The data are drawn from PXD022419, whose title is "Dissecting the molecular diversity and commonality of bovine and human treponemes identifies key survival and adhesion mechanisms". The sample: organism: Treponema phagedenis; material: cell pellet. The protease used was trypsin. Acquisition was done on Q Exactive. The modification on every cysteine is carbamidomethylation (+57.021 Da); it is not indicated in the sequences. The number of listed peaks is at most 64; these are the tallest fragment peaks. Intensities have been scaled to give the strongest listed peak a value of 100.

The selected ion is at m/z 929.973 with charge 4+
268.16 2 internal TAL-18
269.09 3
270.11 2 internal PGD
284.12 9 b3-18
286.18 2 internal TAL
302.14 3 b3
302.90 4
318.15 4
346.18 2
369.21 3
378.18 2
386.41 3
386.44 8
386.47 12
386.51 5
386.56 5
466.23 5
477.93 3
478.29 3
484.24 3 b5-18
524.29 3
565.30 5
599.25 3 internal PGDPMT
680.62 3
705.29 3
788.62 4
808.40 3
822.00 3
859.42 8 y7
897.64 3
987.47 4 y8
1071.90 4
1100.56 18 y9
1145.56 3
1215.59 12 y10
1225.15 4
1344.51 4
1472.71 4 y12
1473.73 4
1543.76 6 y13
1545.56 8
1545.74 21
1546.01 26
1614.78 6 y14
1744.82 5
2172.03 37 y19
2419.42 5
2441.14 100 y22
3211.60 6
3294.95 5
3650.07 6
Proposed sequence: ETALSVVYTALKPGDPMTVEAAEKDLQTMFFSAR - 90%
Formula: C165H262N40O53S2; Calculated monoisotopic mass: 3715.8477 Da; Bond coverage: 10 of 33; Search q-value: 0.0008; Order not shown by the fragments: E1-A3, L4-K12, P13-D15, P16-E20, E23-K24, T28-R34